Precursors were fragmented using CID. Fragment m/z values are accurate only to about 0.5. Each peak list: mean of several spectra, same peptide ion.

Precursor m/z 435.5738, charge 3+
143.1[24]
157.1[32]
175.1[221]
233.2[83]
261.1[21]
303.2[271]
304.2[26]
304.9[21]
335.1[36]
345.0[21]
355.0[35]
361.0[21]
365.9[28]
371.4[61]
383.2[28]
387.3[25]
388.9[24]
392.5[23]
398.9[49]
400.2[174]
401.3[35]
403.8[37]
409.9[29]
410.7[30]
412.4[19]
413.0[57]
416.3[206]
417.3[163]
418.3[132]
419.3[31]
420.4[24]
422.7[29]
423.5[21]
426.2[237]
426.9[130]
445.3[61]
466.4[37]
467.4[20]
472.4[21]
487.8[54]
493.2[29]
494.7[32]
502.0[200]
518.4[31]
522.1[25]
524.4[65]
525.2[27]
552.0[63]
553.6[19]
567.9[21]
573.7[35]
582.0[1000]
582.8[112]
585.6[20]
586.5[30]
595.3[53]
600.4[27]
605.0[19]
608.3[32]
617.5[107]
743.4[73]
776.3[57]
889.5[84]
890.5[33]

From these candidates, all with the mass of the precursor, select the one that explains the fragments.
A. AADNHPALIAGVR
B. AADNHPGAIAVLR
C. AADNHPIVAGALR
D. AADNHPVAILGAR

The answer is D, AADNHPVAILGAR. Ion matches (b and y): 9 for A, 9 for B, 13 for C and 15 for D.

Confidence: 0.99
Marked peaks: 143.1 b2, 157.1 y1-H2O, 175.1 y1, 303.2 y3, 398.9 y8²⁺, 416.3 y4, 445.3 b9²⁺, 502.0 b10²⁺, 524.4 y10²⁺, 582.0 y11²⁺, 600.4 y6, 617.5 y12²⁺, 776.3 b8, 889.5 b9, 890.5 b9 isotope